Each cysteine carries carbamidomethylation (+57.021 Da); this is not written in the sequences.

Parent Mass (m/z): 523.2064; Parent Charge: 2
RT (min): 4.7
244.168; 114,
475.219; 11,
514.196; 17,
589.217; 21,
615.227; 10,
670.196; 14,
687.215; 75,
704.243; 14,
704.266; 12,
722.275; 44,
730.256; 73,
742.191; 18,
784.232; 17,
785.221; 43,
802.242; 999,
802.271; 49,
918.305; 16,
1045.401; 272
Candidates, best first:
* RGDY[Phospho]DDPK (confidence 90%)
Mods: phosphorylation on Y4; Theoretical neutral mass: 1044.3914 Da; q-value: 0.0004; Protein match: General transcription factor 3C polypeptide 1 (GTF3C1, Q12789); Protein positions: 1354-1361; Order not shown by the fragments: R1-D5, P7-K8
What each peak is: y2 +PK at 244.168 | b5 at 687.215 | b6 +D at 802.242 | b5-NH3 at 670.196 | b6-H2O at 784.232 | b6-NH3 at 785.221 | prec-H2O^2 at 514.196 | prec at 1045.401

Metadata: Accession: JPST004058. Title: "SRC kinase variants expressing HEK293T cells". Sample origin: Homo sapiens. The sample: strain: HEK293T; material: cell lysate; extract: TiO2 phosphopeptide enrichment. The protease here was trypsin.